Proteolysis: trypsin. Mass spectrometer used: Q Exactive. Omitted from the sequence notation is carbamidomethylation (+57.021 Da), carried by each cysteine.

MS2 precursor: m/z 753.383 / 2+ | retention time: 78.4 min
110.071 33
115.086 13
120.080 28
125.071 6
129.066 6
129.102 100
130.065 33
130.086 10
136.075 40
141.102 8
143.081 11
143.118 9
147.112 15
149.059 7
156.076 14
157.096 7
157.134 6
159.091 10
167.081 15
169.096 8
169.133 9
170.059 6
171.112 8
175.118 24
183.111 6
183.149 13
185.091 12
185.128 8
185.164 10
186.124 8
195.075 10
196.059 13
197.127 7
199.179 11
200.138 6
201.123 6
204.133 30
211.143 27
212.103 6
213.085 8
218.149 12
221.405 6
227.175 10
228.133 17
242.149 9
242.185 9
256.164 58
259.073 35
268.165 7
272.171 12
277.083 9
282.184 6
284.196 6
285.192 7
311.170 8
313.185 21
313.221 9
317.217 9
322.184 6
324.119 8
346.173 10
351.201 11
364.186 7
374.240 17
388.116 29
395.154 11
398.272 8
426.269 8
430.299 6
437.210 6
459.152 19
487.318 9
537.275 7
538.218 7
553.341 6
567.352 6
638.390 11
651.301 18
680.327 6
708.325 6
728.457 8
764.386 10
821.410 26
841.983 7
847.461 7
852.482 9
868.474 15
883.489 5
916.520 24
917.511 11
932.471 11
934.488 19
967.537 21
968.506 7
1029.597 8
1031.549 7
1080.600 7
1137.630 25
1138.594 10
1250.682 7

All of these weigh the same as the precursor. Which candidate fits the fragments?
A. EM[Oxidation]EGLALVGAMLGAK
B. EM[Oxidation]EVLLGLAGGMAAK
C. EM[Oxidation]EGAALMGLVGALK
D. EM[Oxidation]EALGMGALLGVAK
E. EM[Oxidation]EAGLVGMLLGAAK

Option D.

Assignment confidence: 99%
Ion assignments: y1 147.11, y2 218.15, y3 317.22, y4 374.24, y5 487.32, y8 728.46, y10 916.52, y11 1029.60, b2 277.08, y1-H2O 129.10, y1-NH3 130.09, y2-H2O 200.14, y2-NH3 201.12, b2-CH4SO 213.09, b2-H2O 259.07, b3-H2O 388.12, b4-H2O 459.15